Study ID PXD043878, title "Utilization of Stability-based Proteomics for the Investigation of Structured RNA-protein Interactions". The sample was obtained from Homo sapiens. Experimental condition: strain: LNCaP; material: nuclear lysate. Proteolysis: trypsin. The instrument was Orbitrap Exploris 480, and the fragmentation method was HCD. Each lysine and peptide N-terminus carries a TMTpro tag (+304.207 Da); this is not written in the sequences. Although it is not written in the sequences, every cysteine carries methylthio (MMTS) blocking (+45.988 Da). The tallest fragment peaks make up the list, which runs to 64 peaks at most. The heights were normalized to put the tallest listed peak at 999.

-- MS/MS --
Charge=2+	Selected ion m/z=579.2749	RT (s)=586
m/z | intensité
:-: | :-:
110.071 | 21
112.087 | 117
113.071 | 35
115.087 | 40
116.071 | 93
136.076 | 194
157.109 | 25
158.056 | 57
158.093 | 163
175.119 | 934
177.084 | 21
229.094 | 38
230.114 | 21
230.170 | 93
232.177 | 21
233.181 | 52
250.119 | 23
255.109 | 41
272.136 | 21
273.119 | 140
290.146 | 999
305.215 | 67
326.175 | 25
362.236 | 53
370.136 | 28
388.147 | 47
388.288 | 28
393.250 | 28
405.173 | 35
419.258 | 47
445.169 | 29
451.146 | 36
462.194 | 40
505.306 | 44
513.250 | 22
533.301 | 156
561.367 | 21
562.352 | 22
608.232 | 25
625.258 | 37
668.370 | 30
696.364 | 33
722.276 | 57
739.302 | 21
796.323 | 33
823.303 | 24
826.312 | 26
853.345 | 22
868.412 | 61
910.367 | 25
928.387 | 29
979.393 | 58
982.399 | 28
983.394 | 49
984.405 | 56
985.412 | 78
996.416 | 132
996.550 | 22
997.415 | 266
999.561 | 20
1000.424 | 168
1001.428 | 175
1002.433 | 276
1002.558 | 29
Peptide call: GGNYGDDR
Chance of being right: 99%
Runners-up: nothing close
Modified residues: only the fixed ones | Monoisotopic mass: 1156.5434 Da | Precursor mass error: -7.0 ppm | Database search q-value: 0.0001 | Source protein: RNA-binding protein FUS (FUS, P35637) | Position in protein: 465-472 | Neutral mass: 1156.535 Da | Order taken from the database: none
Ions assigned: 112.09 immonium R-NH3, 136.08 immonium Y, 157.11 y1-H2O, 158.09 y1-NH3, 175.12 y1, 272.14 y2-H2O, 273.12 y2-NH3, 290.15 y2, 305.22 cleaved tag, 362.24 b1, 388.15 y3-NH3, 405.17 y3, 419.26 b2, 445.17 y4-NH3, 451.15 YGDD internal, 462.19 y4, 505.31 a3, 533.30 b3, 608.23 y5-NH3, 625.26 y5, 668.37 a4, 696.36 b4, 722.28 y6-NH3, 739.30 y6, 796.32 y7, 868.41 b6